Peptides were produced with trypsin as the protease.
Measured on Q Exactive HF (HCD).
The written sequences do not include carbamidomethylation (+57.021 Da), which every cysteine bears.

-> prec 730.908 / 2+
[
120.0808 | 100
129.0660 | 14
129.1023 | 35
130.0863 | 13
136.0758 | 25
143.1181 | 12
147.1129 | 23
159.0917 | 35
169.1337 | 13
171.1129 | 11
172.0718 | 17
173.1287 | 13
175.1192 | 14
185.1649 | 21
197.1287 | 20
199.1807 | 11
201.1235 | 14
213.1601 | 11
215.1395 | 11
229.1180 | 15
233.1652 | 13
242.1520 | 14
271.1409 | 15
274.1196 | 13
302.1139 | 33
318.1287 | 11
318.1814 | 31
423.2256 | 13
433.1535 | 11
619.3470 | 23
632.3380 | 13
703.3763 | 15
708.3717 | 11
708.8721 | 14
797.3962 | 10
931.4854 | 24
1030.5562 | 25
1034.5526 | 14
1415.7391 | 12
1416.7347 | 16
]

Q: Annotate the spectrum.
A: 147.1129 y1 +K | 632.3380 y7 | 703.3763 y8 +A | 931.4854 y10 +DL | 1030.5562 y11 +V | 171.1129 b2 +GL | 318.1814 b3 +F | 129.1023 y1-H2O | 130.0863 y1-NH3 | 201.1235 y2-NH3 | 143.1181 a2 | 271.1409 int. GAAA | 120.0808 Imm-F

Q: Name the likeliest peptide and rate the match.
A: GLFIVDLASQGAAAK
Probability correct: 99%